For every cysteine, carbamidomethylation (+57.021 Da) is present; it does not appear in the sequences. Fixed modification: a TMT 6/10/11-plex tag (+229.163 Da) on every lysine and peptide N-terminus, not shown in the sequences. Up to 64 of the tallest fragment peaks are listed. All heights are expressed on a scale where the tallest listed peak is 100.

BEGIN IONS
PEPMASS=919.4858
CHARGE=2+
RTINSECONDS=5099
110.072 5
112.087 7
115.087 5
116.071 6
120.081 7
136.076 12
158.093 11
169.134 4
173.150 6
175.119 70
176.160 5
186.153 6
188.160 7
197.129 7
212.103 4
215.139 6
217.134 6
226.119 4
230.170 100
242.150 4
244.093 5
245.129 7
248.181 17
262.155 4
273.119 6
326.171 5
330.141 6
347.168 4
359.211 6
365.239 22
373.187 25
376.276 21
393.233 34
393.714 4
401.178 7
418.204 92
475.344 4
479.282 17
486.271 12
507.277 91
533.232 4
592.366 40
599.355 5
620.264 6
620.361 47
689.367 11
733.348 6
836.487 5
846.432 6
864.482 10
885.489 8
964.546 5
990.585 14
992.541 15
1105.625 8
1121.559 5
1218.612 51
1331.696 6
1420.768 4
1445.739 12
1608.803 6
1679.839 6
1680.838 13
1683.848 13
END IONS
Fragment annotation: 175.119 y1, 347.168 y3, 418.204 y4, 533.232 y5, 620.264 y6, 733.348 y7, 846.432 y8, 1121.559 y10, 1218.612 y11, 1331.696 y12, 1445.739 y13, 393.233 b1, 507.277 b2, 620.361 b3, 864.482 b5, 992.541 b6, 1105.625 b7, 1420.768 b10, 158.093 y1-NH3, 273.119 y2-NH3, 330.141 y3-NH3, 401.178 y4-NH3, 365.239 a1, 479.282 a2, 592.366 a3, 836.487 a5, 964.546 a6, 217.134 int. PF-CO, 242.150 int. QL, 244.093 int. DAG, 245.129 int. PF, 373.187 int. PFQ, 486.271 int. LPFQ, 599.355 int. PFQLL, 112.087 imm R-NH3, 120.081 imm F, 136.076 imm Y, 230.170 cleaved tag
Possible peptides:
#1 YNLPFQLLSDAGDR (0.99)
Precursor mass error: -0.1 ppm
Share of listed intensity explained: 80%
Cleavages seen: 12 of 13
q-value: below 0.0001
Protein: thioredoxin-dependent peroxiredoxin (Synpcc7942_1942, Q31LU7)
Organism: Synechococcus elongatus
Measured neutral mass: 1836.957 Da

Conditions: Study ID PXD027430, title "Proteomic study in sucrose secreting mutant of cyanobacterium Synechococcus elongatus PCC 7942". Source species: Synechococcus elongatus PCC 7942 = FACHB-805. Conditions of this sample: strain: PCC 7942. For digestion, trypsin was used. The data come from Q Exactive HF.